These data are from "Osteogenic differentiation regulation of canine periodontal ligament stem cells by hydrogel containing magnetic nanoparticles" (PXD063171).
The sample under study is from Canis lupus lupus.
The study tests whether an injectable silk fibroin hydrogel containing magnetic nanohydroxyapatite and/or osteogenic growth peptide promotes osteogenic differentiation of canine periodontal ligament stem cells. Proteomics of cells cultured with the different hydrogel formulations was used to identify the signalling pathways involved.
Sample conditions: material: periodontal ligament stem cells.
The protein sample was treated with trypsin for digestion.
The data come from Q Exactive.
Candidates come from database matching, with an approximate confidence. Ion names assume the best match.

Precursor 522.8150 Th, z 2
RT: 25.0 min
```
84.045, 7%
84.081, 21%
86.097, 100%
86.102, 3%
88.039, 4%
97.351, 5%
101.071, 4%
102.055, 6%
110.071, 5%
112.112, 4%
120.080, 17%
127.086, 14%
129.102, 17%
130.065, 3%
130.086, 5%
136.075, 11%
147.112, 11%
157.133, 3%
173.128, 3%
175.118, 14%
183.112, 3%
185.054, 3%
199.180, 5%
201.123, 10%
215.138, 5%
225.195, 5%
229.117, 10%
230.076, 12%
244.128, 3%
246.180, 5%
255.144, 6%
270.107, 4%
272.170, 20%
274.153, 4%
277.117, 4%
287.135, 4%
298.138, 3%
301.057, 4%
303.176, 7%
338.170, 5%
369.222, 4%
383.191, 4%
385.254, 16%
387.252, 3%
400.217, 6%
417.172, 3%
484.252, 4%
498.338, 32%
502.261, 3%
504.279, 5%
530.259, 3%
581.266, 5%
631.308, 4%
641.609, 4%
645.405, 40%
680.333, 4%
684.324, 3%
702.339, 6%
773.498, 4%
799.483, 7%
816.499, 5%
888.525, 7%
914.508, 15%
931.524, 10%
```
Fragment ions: imm(L/I) at 86.097; imm(D) at 88.039; imm(F) at 120.080; y_1 at 175.118; a_2 at 201.123; b_2 at 229.117; y_2-NH3 at 255.144; y_2 at 272.170; int DK(carb) at 287.135; b_3-NH3 at 383.191; y_3 at 385.254; b_3 at 400.217; y_4 at 498.338; b_4-NH3 at 530.259; y_5 at 645.405; y_6-NH3 at 799.483; y_6 at 816.499; y_7-NH3 at 914.508; y_7 at 931.524
Possible sequences:
- IDK(carb)FIIPR, 0.80
- (carb)-IDKFIIPR, 0.10